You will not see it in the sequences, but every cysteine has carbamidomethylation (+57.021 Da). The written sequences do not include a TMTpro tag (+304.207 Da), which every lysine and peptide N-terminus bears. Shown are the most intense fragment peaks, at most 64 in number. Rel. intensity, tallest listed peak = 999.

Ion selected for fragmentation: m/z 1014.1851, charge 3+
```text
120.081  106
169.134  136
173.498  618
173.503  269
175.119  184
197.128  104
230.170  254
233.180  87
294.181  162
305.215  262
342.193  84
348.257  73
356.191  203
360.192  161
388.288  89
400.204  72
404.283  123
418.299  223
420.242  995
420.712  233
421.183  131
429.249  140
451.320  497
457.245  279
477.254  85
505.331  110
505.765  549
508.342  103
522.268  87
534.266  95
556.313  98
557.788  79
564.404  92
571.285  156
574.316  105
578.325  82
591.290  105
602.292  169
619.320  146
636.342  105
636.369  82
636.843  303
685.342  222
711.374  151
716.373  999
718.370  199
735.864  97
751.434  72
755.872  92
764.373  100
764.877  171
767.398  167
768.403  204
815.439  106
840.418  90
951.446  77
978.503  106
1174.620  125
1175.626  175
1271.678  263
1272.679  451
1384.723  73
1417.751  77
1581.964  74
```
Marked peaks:
* 169.134 = int(PV-CO)
* 175.119 = y1
* 197.128 = int(PV)
* 294.181 = int(PPV)
* 305.215 = whole tag
* 356.191 = b4++
* 360.192 = int(PVY)
* 420.242 = b1
* 420.712 = b5++
* 421.183 = int(PGHE)
* 457.245 = int(PPVY)
* 477.254 = b6++
* 505.765 = b7++
* 522.268 = y4
* 534.266 = int(PGHEL)
* 556.313 = int(PPVYV)
* 571.285 = b8++
* 574.316 = b3
* 591.290 = int(PGHELG)
* 602.292 = y5-NH3
* 619.320 = y5
* 636.342 = y11++
* 685.342 = b10++
* 711.374 = b4
* 716.373 = y6
* 735.864 = b11++
* 764.373 = b12++
* 764.877 = b12++ M+1
* 815.439 = y7
* 840.418 = b5
* 978.503 = y8
* 1174.620 = y10
* 1175.626 = y10 M+1
* 1271.678 = y11
Candidate sequences:
1) DPGHELGMLDTGLEPPVYVPPPSYR 0.99
Chemical formula: C132[13C]7H211N31[15N]2O41S
Intensity explained: 59%
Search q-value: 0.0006

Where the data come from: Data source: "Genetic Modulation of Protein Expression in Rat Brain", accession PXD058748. Organism of origin: Rattus norvegicus. Recorded for this sample: material: whole brain. Proteolysis was carried out with trypsin. Tandem mass spectra were obtained on Orbitrap Fusion by means of HCD fragmentation.